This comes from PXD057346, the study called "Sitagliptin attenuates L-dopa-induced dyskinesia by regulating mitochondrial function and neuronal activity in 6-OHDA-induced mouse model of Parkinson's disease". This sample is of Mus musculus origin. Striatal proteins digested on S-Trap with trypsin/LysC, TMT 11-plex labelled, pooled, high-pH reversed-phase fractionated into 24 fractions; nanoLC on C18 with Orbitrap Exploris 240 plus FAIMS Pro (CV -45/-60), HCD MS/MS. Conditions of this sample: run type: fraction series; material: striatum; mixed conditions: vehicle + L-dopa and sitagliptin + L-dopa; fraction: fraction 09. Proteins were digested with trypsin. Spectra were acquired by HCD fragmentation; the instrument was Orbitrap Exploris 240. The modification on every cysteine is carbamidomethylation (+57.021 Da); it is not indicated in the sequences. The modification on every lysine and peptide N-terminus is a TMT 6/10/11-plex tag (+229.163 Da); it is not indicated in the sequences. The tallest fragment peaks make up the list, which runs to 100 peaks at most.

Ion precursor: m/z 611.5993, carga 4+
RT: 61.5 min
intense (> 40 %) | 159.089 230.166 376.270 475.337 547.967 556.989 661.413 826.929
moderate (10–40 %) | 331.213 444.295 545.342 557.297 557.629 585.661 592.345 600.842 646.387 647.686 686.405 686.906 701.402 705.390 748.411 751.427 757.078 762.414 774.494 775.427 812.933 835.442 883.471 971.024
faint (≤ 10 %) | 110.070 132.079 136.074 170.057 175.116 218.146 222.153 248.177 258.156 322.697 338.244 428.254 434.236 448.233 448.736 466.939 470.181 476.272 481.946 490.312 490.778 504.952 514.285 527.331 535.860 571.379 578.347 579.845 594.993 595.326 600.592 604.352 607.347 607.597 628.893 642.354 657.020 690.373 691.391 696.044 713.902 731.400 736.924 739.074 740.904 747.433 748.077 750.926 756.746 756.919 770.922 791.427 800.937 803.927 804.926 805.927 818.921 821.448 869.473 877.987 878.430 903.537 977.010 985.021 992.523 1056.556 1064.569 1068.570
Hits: {"TLTTELRRPENELWVK": "99%"}
Modifications: only the fixed ones
Formula: C104[13C]8H185N27[15N]2O31
Theoretical neutral mass: 2442.4000 Da
Explained intensity: 62%
Protein's organism: Mus musculus
Residues whose order the peaks leave open: L6-E10
Peak labels:
y2 475.337
y1 376.270
imm(W) 159.089
y3 661.413
b12-17^2+ 826.929
tag ion 230.166
y11^3+ 556.989
b11-17^2+ 762.414
b5 775.427
b12^3+ 13C 557.629
b12^3+ 557.297
b13-17^2+ 883.471
b10-17^2+ 705.390
y4 774.494
b4 646.387
b12^2+ 835.442
b2 444.295
b3 545.342
b8-17^2+ 592.345
b1 331.213
a5 747.433
b11^3+ 514.285
b14^3+ 657.020
b13^3+ 13C 595.326
b10^3+ 476.272
p-17^4+ 607.347
b13^3+ 594.993
y3-17^2+ 322.697
b10^2+ 713.902
y5 903.537
b14^2+ 985.021
p-17^4+ 13C 607.597
b11^2+ 770.922
b3-18 527.331
internal-PENE 470.181